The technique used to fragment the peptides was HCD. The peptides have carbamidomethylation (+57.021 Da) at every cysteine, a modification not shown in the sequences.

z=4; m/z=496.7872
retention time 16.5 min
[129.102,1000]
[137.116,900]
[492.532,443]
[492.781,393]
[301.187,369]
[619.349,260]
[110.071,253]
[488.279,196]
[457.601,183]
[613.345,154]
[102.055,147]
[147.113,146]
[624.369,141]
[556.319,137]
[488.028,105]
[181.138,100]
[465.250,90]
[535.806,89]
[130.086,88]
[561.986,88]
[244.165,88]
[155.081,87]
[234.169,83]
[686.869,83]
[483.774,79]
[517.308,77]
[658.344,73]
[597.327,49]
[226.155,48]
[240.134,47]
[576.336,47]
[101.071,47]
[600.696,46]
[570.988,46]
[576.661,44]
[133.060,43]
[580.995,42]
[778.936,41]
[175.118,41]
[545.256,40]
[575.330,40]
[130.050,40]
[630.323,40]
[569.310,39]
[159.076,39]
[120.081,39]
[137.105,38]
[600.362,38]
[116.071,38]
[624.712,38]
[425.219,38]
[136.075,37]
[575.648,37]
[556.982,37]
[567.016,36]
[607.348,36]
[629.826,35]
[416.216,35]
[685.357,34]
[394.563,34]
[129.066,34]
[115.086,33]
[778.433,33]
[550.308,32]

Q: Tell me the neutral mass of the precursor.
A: Take the m/z, subtract 1.00728, multiply what remains by 4, and you get 1983.120 Da.

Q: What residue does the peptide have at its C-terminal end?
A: Residue: lysine (K).

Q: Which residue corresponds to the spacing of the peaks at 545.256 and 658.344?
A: The step is 113.088; leucine or isoleucine (L/I) has residue mass 113.084 and matches it.

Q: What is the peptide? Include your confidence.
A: KEKIDRRSGKKLEDGPK
Estimated confidence: confident, 99%
Alternatives: nothing close

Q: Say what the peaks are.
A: 102.055 is Imm-E, 129.102 is y1-H2O, 130.086 is y1-NH3, 147.113 is y1, 226.155 is y2-H2O, 240.134 is b2-H2O, 244.165 is y2, 301.187 is y3, 416.216 is y4, 457.601 is y12³⁺, 492.532 is p-NH3⁴⁺, 492.781 is p-NH3⁴⁺ M+1, 535.806 is b9²⁺, 545.256 is y5, 561.986 is b14³⁺, 576.336 is y15³⁺, 580.995 is b15³⁺, 597.327 is b5-NH3, 613.345 is b16³⁺, 619.349 is y16³⁺, 658.344 is y6

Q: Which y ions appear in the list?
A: y1, y2, y3, y4, y5, y6, y12, y15 and y16.

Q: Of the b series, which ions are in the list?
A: b9, b14, b15 and b16.